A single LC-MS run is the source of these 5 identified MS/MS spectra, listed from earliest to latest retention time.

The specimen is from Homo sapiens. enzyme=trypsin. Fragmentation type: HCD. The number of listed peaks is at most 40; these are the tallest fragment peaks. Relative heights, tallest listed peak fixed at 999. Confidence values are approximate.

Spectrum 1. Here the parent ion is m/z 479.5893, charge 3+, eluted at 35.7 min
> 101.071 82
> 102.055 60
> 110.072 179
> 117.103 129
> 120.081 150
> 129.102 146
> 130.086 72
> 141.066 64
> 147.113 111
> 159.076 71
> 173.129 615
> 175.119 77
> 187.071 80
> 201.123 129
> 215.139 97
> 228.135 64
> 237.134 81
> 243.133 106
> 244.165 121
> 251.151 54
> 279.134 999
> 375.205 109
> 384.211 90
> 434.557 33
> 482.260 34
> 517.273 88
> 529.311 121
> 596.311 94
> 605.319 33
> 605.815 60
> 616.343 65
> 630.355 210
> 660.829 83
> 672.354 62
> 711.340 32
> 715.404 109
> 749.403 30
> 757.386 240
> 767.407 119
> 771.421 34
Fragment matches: y_1 +R 175.119, y_5 529.311, y_6 +T 630.355, y_7 +H 767.407, y_7²⁺ 384.211, y_11²⁺ 605.319, b_2 +VQ 228.135, y_7-H2O 749.403, y_7-H2O²⁺ 375.205, y_11-H2O²⁺ 596.311, y_12-NH3²⁺ 660.829, Q immonium 101.071, E immonium 102.055, H immonium 110.072
Best match: VQQ(deam)AELHTGSLPR (90%)
Modified residues: deamidation on Q3
Monoisotopic mass: 1435.7419 Da
Precursor mass error: +2.9 ppm
Residues whose order the peaks leave open: V1-Q2, Q3-L6, G9-P12

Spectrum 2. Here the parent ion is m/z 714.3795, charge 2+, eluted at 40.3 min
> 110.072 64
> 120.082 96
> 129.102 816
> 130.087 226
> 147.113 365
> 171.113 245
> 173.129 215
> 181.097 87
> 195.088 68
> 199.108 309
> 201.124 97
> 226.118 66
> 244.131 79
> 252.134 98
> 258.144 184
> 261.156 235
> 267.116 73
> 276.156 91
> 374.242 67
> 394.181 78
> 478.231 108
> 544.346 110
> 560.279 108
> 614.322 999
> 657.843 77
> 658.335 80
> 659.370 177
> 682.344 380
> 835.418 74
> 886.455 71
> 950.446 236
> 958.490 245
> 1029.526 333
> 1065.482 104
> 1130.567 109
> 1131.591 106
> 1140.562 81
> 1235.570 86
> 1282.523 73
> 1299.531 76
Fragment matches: y_1 +K 147.113, y_2 +N 261.156, y_3 +L 374.242, y_5 +GL 544.346, y_6 +N(deam) 659.370, y_9 +GNQ 958.490, y_10 +A 1029.526, y_11 +T 1130.567, y_12²⁺ +P 614.322, y_13²⁺ +S 657.843, b_2 +IS 201.124, y_1-H2O 129.102, y_1-NH3 130.087, y_2-NH3 244.131, a_2 173.129, int(GL) 171.113, int(PT-H2O) 181.097, int(PT) 199.108
Best match: ISPTAGNQN(deam)GLLNK (98%)
Modified residues: deamidation on N9
Monoisotopic mass: 1426.7416 Da
Precursor mass error: +2.0 ppm
Residues whose order the peaks leave open: G6-Q8, G10-L11

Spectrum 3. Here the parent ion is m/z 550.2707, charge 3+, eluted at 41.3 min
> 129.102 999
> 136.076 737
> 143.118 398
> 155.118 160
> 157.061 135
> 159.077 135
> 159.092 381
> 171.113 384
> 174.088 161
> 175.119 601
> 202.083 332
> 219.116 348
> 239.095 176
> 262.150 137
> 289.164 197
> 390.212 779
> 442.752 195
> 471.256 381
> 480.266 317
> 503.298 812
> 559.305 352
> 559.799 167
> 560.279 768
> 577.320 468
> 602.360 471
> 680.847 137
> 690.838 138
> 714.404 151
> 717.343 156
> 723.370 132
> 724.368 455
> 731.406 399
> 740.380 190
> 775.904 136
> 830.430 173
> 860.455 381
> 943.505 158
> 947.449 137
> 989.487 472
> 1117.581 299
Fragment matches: y_1 +R 175.119, y_2 +S 262.150, y_3 +Q 390.212, y_4 +L 503.298, y_5 +V 602.360, y_6 +E 731.406, y_7 +E 860.455, y_8 +E 989.487, y_9 +K 1117.581, y_9²⁺ 559.305, y_11²⁺ +GW 680.847, y_12²⁺ +S 724.368, b_2 +NS 202.083, a_2 174.088, W immonium 159.092
Best match: NSSGWKEEEVLQSR (99%)
Modified residues: none
Monoisotopic mass: 1647.7853 Da
Precursor mass error: +3.0 ppm
Residues whose order the peaks leave open: N1-S2, G4-W5

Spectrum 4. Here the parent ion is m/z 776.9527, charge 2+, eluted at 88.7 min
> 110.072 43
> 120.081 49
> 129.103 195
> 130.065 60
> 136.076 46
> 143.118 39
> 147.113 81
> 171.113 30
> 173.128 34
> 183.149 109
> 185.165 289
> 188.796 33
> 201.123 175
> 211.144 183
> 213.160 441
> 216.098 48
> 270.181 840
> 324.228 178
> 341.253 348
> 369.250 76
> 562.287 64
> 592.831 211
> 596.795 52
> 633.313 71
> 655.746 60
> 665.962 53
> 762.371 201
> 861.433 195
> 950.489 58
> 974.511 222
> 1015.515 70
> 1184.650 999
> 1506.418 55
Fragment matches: y_1 +K 147.113, y_5 562.287, y_6 +A 633.313, y_7 +Q(deam) 762.371, y_8 +V 861.433, y_9 +I 974.511, y_11 +PI 1184.650, y_11²⁺ 592.831, b_2 +VL 213.160, b_3 +G 270.181, b_4 +V 369.250, y_1-H2O 129.103, a_2 185.165, a_4 341.253, int(LG-CO) 143.118, int(LG) 171.113, int(PI-CO) 183.149, int(PI) 211.144, int(SQ) 216.098, int(PII) 324.228
Best match: VLGVPIIVQ(deam)ASQAEK (98%)
Modified residues: deamidation on Q9
Monoisotopic mass: 1551.8872 Da
Precursor mass error: +2.3 ppm
Residues whose order the peaks leave open: V1-L2, P5-I6, S11-E14

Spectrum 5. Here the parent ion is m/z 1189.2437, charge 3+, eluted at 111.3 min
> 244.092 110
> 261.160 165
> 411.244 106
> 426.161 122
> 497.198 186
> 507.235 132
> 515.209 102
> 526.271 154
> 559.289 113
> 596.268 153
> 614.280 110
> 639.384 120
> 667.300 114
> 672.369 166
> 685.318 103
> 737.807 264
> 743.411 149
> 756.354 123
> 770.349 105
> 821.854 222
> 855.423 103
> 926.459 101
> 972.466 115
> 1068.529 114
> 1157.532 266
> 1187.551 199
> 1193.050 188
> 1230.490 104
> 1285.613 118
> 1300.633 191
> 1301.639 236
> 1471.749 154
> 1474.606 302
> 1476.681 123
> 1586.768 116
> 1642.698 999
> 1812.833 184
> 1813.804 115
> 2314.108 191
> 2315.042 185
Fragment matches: y_3 +VHR 411.244, y_4 +D 526.271, y_6 +ED 770.349, y_10 1230.490, y_12 +PF 1474.606, y_12²⁺ 737.807, y_14 +PA 1642.698, y_14²⁺ 821.854, y_16 +GL 1812.833, y_21 2314.108, y_21²⁺ 1157.532, y_22²⁺ +A 1193.050, b_6 515.209, b_7 +V 614.280, b_8 +A 685.318, b_9 +A 756.354, b_10 +V 855.423, b_11 +A 926.459, b_13 +AA 1068.529, b_5-H2O 426.161, b_6-H2O 497.198, b_7-H2O 596.268, b_8-H2O 667.300, int(GEG) 244.092, int(FL) 261.160, int(PSGFLG) 559.289
Best match: EAGEGAVAAVAAALAPSGFLGLPAPFSEEDEDDVHR (90%)
Modified residues: none
Monoisotopic mass: 3564.7009 Da
Precursor mass error: +2.4 ppm
Residues whose order the peaks leave open: E1-A6, P16-L20, G21-L22, P23-A24, P25-F26, S27-D30, E31-D32, V34-R36